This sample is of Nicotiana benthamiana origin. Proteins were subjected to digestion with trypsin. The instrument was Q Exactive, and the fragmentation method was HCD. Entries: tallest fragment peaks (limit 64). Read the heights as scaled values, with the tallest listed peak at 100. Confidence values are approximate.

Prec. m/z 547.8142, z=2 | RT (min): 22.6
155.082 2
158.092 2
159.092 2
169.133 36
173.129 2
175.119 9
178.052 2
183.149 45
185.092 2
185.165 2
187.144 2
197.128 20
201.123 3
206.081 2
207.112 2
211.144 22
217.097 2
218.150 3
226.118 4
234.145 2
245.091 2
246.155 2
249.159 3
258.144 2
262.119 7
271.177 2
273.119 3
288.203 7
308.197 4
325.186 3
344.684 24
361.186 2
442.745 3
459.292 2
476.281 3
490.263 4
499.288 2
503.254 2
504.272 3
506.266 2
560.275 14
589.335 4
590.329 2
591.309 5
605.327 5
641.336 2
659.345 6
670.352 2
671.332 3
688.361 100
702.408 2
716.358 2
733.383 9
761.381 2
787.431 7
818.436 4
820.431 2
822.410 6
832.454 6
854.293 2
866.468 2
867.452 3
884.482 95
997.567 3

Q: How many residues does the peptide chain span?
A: 10 residues in total.

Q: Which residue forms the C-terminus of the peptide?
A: Arginine, symbol R.

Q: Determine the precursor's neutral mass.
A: It comes to 1093.614 Da, via (m/z − 1.00728) × 2.

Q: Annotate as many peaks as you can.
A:
y(1) 175.119
y(2) 288.203
y(4) 504.272
y(5) 591.309
y(6) 688.361
y(6)^2+ 344.684
y(7) 787.431
y(8) 884.482
y(8)^2+ 442.745
y(9) 997.567
y(9)^2+ 499.288
b(2) 211.144
b(3) 308.197
y(1)-NH3 158.092
y(2)-NH3 271.177
y(6)-H2O 670.352
y(6)-NH3 671.332
y(8)-H2O 866.468
y(8)-NH3 867.452
a(2) 183.149
internal-PV-CO 169.133
internal-PS 185.092
internal-PV 197.128

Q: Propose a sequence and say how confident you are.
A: PLPVPSSELR (secure, 99%)

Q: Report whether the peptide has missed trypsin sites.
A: No.